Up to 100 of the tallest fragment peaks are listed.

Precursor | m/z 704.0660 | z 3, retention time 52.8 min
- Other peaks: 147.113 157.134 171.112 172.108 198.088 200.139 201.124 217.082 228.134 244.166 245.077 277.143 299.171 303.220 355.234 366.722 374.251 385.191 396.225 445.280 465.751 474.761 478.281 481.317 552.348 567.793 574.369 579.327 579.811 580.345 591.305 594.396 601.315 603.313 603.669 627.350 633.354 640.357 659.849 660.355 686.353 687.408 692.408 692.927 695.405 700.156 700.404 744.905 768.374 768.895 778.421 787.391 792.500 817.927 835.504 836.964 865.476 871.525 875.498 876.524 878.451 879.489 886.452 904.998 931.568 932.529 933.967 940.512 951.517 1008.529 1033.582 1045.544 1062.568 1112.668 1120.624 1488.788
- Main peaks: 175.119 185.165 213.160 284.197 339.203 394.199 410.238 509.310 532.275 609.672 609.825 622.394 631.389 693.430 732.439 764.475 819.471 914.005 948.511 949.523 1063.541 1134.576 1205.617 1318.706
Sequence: IVAPGK(+56.03)GILAADESTGSIAKR (0.90)
Modifications: propionylation on K6 | Formula: C92H160N26O30 | Monoisotopic mass: 2109.1794 Da | Bond coverage: 16 of 20 | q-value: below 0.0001 | Organism: Homo sapiens | Precursor neutral mass: 2109.176 Da | Order not fixed by the main ion series: I1-V2, G7-I8, S17-I18, A19-K20
Interpreted peaks: {"VA internal": 171.112, "y1": 175.119, "a2": 185.165, "AK internal": 200.139, "SI internal": 201.124, "b2": 213.160, "ES internal": 217.082, "DE internal": 245.077, "b3": 284.197, "GK(+56.03)G internal": 299.171, "PGK(+56.03) internal": 339.203, "K(+56.03)GI internal": 355.234, "y7^2": 366.722, "y3": 374.251, "PGK(+56.03)G internal": 396.225, "y8^2": 410.238, "y9-H2O^2": 465.751, "y9^2": 474.761, "PGK(+56.03)GI internal": 509.310, "y10^2": 532.275, "y11^2": 567.793, "y5": 574.369, "a6": 594.396, "y12^2": 603.313, "y18^3": 609.672, "b6": 622.394, "y6": 631.389, "y19^3": 633.354, "y13^2": 659.849, "y13^2 isotope": 660.355, "y7": 732.439, "y15^2": 744.905, "b8": 792.500, "y8": 819.471, "y16^2": 836.964, "y17^2": 865.476, "y18-H2O^2": 904.998, "y18^2": 914.005, "y19-H2O^2": 940.512, "y9": 948.511, "y19^2": 949.523, "y10": 1063.541, "y11": 1134.576, "y12": 1205.617, "y13": 1318.706}

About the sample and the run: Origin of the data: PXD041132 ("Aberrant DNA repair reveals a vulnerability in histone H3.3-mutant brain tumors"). This one is from Homo sapiens. Digestion: trypsin. Acquisition details: instrument Q Exactive HF, fragmentation HCD.